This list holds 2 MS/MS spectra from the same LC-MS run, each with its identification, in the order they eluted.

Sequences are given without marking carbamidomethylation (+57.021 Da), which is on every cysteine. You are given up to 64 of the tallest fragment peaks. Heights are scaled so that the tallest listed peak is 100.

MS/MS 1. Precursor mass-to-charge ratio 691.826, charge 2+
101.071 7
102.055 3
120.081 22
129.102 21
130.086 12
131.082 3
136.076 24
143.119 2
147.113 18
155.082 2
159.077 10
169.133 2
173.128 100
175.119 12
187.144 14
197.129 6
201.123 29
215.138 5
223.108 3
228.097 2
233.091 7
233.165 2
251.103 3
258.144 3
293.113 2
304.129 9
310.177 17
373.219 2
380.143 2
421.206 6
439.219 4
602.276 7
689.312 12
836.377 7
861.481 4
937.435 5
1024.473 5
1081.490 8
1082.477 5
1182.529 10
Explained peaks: 147.11 = y1 +K, 310.18 = y2 +Y, 439.22 = y3 +E, 602.28 = y4 +Y, 689.31 = y5 +S, 836.38 = y6 +F, 937.44 = y7 +T, 1024.47 = y8 +S, 1081.49 = y9 +G, 1182.53 = y10 +T, 201.12 = b2 +SL, 129.10 = y1-H2O, 130.09 = y1-NH3, 421.21 = y3-H2O, 173.13 = a2, 131.08 = TG-CO internal, 159.08 = TG internal, 187.14 = LT-CO internal, 197.13 = LT-H2O internal, 215.14 = LT internal, 223.11 = SY-CO internal, 233.09 = SY-H2O internal, 251.10 = SY internal, 293.11 = YE internal, 380.14 = SYE internal, 102.06 = imm. E, 120.08 = imm. F, 136.08 = imm. Y
Candidate: SLTGSTFSYEYK (prob. 0.99)
Explained intensity: 87% | Cleavages seen: 10 of 11 | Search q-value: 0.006

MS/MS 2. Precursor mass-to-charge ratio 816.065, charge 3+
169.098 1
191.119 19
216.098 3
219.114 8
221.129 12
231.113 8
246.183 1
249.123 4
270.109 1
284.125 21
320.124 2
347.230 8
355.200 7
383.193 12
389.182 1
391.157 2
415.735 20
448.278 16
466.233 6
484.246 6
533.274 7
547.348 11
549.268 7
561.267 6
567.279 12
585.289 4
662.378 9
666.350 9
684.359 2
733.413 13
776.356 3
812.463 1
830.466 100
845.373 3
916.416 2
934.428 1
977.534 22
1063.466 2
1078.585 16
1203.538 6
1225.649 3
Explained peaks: 246.18 = y2 +VK, 347.23 = y3 +T, 448.28 = y4 +T, 547.35 = y5 +V, 662.38 = y6 +D, 733.41 = y7 +A, 830.47 = y8 +P, 415.74 = y8^2, 977.53 = y9 +F, 1078.59 = y10 +T, 1225.65 = y11 +F, 219.11 = b2 +AF, 391.16 = b4 +GD, 561.27 = b6 +GL, 776.36 = b8 +SQ, 934.43 = b10 +SA, 1063.47 = b11 +E, 812.46 = y8-H2O, 845.37 = b9-H2O, 916.42 = b10-H2O, 1203.54 = b13-H2O, 191.12 = a2, 533.27 = a6, 169.10 = PA internal, 216.10 = SQ internal, 221.13 = TF-CO internal, 231.11 = TF-H2O internal, 249.12 = TF internal, 284.13 = PAD internal, 320.12 = FGD internal, 383.19 = PADV internal, 585.29 = PADVTT internal
Candidate: AFGDGLSQSAEGTFTFPADVTTVK (prob. 0.99)
Explained intensity: 87% | Cleavages seen: 16 of 23 | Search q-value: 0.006

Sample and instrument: Protein cleavage by trypsin. These spectra were measured on Q Exactive.